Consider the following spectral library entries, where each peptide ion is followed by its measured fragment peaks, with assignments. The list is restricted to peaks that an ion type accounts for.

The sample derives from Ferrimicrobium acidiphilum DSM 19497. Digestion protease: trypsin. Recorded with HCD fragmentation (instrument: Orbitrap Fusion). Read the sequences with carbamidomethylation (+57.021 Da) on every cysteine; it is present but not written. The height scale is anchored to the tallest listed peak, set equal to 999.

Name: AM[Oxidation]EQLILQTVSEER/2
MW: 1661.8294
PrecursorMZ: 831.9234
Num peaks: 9
520.242 210 y4
589.271 177 b5
720.363 170 y6
815.434 206 b7
848.415 290 y7
961.499 999 y8
1074.584 630 y9
1187.669 298 y10
1444.759 207 y12
Confidence: 0.99

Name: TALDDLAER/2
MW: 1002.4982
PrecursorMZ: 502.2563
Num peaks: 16
145.096 437 a2
157.133 29 AL-CO internal
173.091 386 b2
175.118 36 y1
185.127 26 AL internal
229.119 36 LD internal
286.173 26 b3
304.160 58 y2
344.145 23 LDD internal
375.198 76 y3
416.216 53 y7^2
488.282 140 y4
603.309 284 y5
718.337 701 y6
831.422 999 y7
902.457 95 y8
Confidence: 0.99

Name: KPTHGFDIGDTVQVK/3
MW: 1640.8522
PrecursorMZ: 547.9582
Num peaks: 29
147.113 73 y1
201.123 57 TV internal
383.680 250 b7-NH3^2
392.193 471 b7^2
448.736 190 b8^2
473.312 104 y4
477.249 93 b9^2
521.280 62 b5
534.760 56 b10^2
542.288 97 parent-NH3^3
574.357 220 y5
576.276 57 b11-H2O^2
576.770 49 b11-NH3^2
585.281 75 b11^2
655.284 95 PTHGFD internal
658.338 42 y12^2
668.350 57 b6
689.380 233 y6
698.851 56 b13^2
728.396 52 y7-H2O
746.406 999 y7
748.390 52 b14^2
748.888 76 y14-NH3^2
757.385 204 y14^2
766.358 127 b7-NH3
783.382 436 b7
859.490 180 y8
896.463 65 b8
974.523 152 y9
Confidence: 0.99

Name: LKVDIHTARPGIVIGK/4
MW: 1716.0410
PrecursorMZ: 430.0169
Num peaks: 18
147.113 252 y1
186.124 132 y2-H2O
204.135 475 y2
383.570 498 y11^3
421.263 463 y12^3
456.282 236 b4
492.629 720 y14^3
492.964 828 y14^3+i
506.321 999 y10^2
524.315 238 b15^3
535.331 505 y15^3
535.662 550 y15^3+i
574.848 447 y11^2
631.387 202 y12^2
688.908 648 y13^2
700.928 459 b13^2
738.439 270 y14^2
738.947 281 y14^2+i
Confidence: 0.99